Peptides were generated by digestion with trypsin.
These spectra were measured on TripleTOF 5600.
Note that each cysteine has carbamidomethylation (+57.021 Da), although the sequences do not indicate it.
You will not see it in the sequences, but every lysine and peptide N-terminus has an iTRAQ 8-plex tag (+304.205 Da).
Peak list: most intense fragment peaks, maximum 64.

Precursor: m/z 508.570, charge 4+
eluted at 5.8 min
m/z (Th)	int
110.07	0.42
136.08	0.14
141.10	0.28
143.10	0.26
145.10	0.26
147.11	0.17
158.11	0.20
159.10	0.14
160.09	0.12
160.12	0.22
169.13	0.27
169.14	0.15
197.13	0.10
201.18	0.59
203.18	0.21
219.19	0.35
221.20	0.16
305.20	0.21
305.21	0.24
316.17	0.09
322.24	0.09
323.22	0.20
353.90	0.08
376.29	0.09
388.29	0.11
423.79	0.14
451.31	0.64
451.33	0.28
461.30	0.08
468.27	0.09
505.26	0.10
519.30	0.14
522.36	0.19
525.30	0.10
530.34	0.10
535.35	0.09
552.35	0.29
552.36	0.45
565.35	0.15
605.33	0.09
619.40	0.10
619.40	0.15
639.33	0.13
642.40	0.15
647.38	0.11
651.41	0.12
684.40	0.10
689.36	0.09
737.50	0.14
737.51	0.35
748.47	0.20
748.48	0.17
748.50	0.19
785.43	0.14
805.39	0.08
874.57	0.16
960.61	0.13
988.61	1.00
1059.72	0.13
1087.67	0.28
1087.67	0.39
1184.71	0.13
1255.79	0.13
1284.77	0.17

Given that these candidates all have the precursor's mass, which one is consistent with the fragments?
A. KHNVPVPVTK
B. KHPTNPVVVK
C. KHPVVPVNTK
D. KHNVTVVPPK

It is A, KHNVPVPVTK. Matched ions (b and y): 8 for A, 3 for B, 4 for C and 5 for D.

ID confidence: firm, 99%
Annotated peaks: 110.07 is imm H; 305.21 is cleaved tag; 451.31 is y1+; 552.36 is y2+; 642.40 is b6++; 737.51 is b1+; 748.48 is y4+; 874.57 is b2+; 960.61 is a3+; 988.61 is b3+; 1087.67 is b4+; 1184.71 is b5+